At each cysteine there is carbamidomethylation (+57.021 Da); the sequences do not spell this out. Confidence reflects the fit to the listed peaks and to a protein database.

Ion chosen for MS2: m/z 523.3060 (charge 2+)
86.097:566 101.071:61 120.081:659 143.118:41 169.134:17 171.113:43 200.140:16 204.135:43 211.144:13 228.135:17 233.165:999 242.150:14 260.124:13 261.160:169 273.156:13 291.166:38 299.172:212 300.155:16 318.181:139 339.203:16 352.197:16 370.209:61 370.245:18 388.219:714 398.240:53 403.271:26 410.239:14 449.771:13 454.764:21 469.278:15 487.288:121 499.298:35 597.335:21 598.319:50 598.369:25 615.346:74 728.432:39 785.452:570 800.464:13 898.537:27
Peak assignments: a2 = 233.17, y4 = 388.22, immonium F = 120.08, y8 = 785.45, immonium L/I = 86.10, y6-H2O++ = 299.17, b2 = 261.16, b3 = 318.18, y5 = 487.29, y6 = 615.35, y4-H2O = 370.21, immonium Q = 101.07, internal-GLQV = 398.24, y6-NH3 = 598.32, y2 = 204.14, internal-IG = 171.11, internal-IG-CO = 143.12, y7 = 728.43, y3 = 291.17, y9 = 898.54, y6-H2O = 597.34, internal-QV = 228.14, internal-QV-CO = 200.14, y5-H2O = 469.28, internal-LQ = 242.15, y3-H2O = 273.16, y9++ = 449.77
Match: FIGLQVPSGK - 99%
Monoisotopic mass: 1044.5968 Da
Mass error: +0.6 ppm
Backbone bonds with an ion: 8 of 9
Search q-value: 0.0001
From protein: Slr0606 protein (slr0606, P74753)
Organism: Synechocystis sp.
Neutral mass: 1044.597 Da
Order not fixed by the main ion series: G9-K10

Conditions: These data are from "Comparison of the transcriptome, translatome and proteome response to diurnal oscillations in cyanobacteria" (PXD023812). Taxon: Synechocystis sp. PCC 6803 substr. GT-I. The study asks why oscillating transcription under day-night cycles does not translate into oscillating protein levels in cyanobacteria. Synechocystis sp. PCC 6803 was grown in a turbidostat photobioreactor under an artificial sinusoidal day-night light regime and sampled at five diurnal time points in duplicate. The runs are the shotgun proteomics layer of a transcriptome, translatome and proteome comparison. Recorded for this sample: strain: PCC 6803 substrain GT-I; material: cells; medium: BG-11; setting: turbidostat photobioreactor, artificial day-night light regime, 7% CO2. Peptides were generated by digestion with trypsin. Which instrument and fragmentation? Q Exactive HF and HCD.